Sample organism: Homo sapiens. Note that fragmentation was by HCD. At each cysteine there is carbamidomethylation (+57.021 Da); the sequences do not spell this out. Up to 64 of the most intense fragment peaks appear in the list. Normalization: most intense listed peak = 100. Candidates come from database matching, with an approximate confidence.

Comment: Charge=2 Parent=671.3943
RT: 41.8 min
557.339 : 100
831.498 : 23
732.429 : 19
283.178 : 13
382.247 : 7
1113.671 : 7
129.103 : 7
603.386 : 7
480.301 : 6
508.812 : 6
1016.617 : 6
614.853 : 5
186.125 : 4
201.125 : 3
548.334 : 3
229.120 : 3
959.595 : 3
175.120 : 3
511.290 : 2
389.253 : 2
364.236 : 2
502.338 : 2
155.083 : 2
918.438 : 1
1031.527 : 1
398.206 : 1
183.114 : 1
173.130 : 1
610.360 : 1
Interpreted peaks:
175.120: y1 +R
389.253: y3 +TI
502.338: y4 +L
603.386: y5 +T
732.429: y6 +E
831.498: y7 +V
959.595: y8 +K
480.301: y8++
1016.617: y9 +G
508.812: y9++
1113.671: y10 +P
557.339: y10++
614.853: y11++ +D
229.120: b2 +ID
511.290: b5 +PGK
610.360: b6 +V
548.334: y10-H2O++
201.125: a2
155.083: int. PG
186.125: int. GK
283.178: int. PGK
382.247: int. PGKV
398.206: int. DPGK
Suggested sequence: IDPGKVETLTIR [very high]
Intensity explained: 94% | Protein's organism: Homo sapiens | Neutral mass: 1340.774 Da | Order taken from the database: T10-I11